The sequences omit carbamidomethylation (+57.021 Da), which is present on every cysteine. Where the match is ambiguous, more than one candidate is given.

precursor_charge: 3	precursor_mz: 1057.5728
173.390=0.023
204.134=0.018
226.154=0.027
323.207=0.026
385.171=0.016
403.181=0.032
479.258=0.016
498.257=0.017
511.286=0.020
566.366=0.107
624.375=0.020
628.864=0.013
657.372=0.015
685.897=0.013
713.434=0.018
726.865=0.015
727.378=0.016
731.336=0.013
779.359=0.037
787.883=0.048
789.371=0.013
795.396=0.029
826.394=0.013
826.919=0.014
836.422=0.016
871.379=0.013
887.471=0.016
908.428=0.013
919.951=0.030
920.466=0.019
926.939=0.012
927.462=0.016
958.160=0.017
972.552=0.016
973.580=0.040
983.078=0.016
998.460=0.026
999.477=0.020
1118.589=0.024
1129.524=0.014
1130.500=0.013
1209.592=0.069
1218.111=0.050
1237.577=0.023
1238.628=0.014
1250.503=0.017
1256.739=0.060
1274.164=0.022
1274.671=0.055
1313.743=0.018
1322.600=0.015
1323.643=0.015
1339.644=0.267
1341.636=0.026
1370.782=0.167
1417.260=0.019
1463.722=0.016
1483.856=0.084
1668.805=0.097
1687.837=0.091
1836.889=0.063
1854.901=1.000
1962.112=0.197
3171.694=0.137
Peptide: IPKPSTPPGSSCPPGNILGGPSVFIFPPKPK, probability 90%
Modified residues: only the fixed ones
Formula: C148H232N36O39S
Error: -1.0 ppm
Intensity explained: 35%
Bonds covered: 10 of 30
Annotation:
173.390=0.023 [?]
204.134=0.018 [?]
226.154=0.027 [y2-H2O]
323.207=0.026 [internal PKP]
385.171=0.016 [?]
403.181=0.032 [?]
479.258=0.016 [internal PPGNI]
498.257=0.017 [?]
511.286=0.020 [internal PKPST]
566.366=0.107 [y5]
624.375=0.020 [b6]
628.864=0.013 [y11++]
657.372=0.015 [y12++]
685.897=0.013 [y13++]
713.434=0.018 [y6]
726.865=0.015 [?]
727.378=0.016 [?]
731.336=0.013 [?]
779.359=0.037 [b16-NH3++]
787.883=0.048 [b16++]
789.371=0.013 [?]
795.396=0.029 [?]
826.394=0.013 [?]
826.919=0.014 [?]
836.422=0.016 [?]
871.379=0.013 [?]
887.471=0.016 [?]
908.428=0.013 [?]
919.951=0.030 [?]
920.466=0.019 [b19-H2O++]
926.939=0.012 [?]
927.462=0.016 [?]
958.160=0.017 [?]
972.552=0.016 [y19-H2O++]
973.580=0.040 [y8]
983.078=0.016 [?]
998.460=0.026 [?]
999.477=0.020 [?]
1118.589=0.024 [?]
1129.524=0.014 [?]
1130.500=0.013 [?]
1209.592=0.069 [b12]
1218.111=0.050 [?]
1237.577=0.023 [?]
1238.628=0.014 [?]
1250.503=0.017 [?]
1256.739=0.060 [y11]
1274.164=0.022 [y25++]
1274.671=0.055 [y25++ 13C]
1313.743=0.018 [y12]
1322.600=0.015 [?]
1323.643=0.015 [?]
1339.644=0.267 [?]
1341.636=0.026 [?]
1370.782=0.167 [y13]
1417.260=0.019 [?]
1463.722=0.016 [?]
1483.856=0.084 [y14]
1668.805=0.097 [?]
1687.837=0.091 [b17]
1836.889=0.063 [?]
1854.901=1.000 [?]
1962.112=0.197 [y19]
3171.694=0.137 [?]

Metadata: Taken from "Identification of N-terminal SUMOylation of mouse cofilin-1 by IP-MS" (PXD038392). Sample source (organism): Mus musculus. Sample details: strain: Neuro-2a; material: cells; time: 24 h post transfection; medium: DMEM high glucose with 10% FBS; extract: anti-cofilin-1 immunoprecipitate, trypsin digest. Proteolytic enzyme: trypsin. Data were collected on Q Exactive HF.